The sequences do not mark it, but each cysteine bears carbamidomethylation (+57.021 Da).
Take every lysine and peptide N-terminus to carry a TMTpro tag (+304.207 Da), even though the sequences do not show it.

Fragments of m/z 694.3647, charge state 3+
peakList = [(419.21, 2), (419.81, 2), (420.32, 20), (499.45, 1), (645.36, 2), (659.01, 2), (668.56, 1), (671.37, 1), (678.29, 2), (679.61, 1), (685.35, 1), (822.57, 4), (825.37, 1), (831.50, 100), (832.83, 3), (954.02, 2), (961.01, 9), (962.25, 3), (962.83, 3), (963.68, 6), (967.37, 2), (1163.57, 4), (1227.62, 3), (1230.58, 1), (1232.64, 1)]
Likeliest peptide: DPGTSRPVPSYGMLGSR 90%
Mods: only the fixed ones
Precursor mass error: +1.3 ppm
Intensity explained: 74%
Backbone bonds with an ion: 4 of 16
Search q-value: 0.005
Precursor neutral mass: 2080.072 Da
Order not fixed by the main ion series: P2-R6, P7-V8, P9-S16
Fragment ions: 967.37 -> y(9), 1163.57 -> y(11) +PV, 831.50 -> y(16)^2, 420.32 -> b(1) +D, 954.02 -> b(16)^2, 822.57 -> y(16)-H2O^2

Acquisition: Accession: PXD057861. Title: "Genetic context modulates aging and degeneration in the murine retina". The sample was taken from Mus musculus. The sample: material: retina; mixed conditions: nine mouse strains at 4, 12 and 18 months, both sexes, plus pooled carrier channel. Protein digestion was performed with trypsin. Fragmentation: CID; instrument: Orbitrap Eclipse. Low-resolution MS/MS; allow 0.5 m/z on fragment masses.